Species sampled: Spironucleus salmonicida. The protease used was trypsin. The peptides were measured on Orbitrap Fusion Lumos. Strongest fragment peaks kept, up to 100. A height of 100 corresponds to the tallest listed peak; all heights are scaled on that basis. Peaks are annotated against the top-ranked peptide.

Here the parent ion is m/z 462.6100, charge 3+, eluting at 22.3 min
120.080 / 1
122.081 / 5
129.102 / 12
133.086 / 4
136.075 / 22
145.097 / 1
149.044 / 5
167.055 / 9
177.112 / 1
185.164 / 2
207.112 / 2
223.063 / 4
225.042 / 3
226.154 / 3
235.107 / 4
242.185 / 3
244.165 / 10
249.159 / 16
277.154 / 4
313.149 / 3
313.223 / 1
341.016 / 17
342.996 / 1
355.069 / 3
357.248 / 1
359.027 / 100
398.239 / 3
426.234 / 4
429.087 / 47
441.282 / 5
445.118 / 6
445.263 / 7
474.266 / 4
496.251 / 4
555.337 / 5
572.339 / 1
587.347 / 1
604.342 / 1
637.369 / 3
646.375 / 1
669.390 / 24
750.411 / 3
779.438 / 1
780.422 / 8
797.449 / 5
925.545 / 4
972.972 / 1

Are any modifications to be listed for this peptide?
No, none.

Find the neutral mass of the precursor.
1384.808 Da, where the mass equals 3 times (m/z − 1.00728).

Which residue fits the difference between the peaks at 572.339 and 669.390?
Spacing 97.051 -> proline (P), residue mass 97.053.

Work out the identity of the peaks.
{"y1-H2O": 129.102, "immonium Y": 136.075, "y2-H2O": 226.154, "y2": 244.165, "a2": 249.159, "b2": 277.154, "internal QPS": 313.149, "internal ALK": 313.223, "y3": 357.248, "internal PSQL": 426.234, "internal ALKQ": 441.282, "y10²⁺": 555.337, "y5": 572.339, "y6": 669.390, "y7-H2O": 779.438, "y7-NH3": 780.422, "y7": 797.449, "y8": 925.545}

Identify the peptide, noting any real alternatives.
{"LYALKQPSQLPK": "99%"}

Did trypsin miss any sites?
Number missed: 1, directly after K5.

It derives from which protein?
Dynein heavy chain (SS50377_13758, V6LR57), residues 22 to 33.

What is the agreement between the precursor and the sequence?
The m/z should be 462.6099 in theory, so the error is +0.2 ppm.